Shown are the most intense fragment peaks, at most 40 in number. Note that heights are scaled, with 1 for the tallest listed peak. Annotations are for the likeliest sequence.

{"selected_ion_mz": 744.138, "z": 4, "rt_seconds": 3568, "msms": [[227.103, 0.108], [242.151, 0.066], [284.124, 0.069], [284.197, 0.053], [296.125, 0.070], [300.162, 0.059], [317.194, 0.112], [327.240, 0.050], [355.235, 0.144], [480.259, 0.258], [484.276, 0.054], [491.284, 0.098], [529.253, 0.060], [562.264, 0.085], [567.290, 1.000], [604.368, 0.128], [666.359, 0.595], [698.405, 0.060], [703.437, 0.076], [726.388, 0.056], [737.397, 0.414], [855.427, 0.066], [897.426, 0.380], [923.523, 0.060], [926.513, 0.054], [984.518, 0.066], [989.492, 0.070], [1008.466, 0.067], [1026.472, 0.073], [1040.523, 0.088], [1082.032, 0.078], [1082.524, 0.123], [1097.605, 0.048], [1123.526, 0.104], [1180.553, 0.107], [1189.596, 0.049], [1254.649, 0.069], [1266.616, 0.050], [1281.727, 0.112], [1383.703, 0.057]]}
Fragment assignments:
  317.194 y3
  480.259 y4
  567.290 y5
  666.359 y6
  737.397 y7
  897.426 y8
  1026.472 y9
  1123.526 y10
  562.264 y10 2+
  1180.553 y11
  1082.032 y19 2+
  355.235 b4
  698.405 b7
  1281.727 b11
  1008.466 y9-H2O
  327.240 a4
  227.103 internal PE
  242.151 internal ALG
  284.124 internal GPE
  284.197 internal LGL
  1082.524 y19 2+ M+1
What it could be: {"LALGLETLWQRPSLSQGPEC[+57.0215]AVSYAAR": 0.98}
PTMs: carbamidomethylation on C20
Formula: C131H209N37O40S
Monoisotopic mass: 2972.5178 Da
Backbone bonds with an ion: 13 of 26
Taxon: Gibberella zeae
Residues the ladder does not order: L1-G4, L5-T7, W9-R11, P12-Q16, A25-R27

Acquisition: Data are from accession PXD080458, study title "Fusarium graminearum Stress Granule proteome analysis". The biological source of the sample is Fusarium graminearum. Sample details: extract: stress granule-enriched fraction. enzyme=trypsin. MS used: Q Exactive.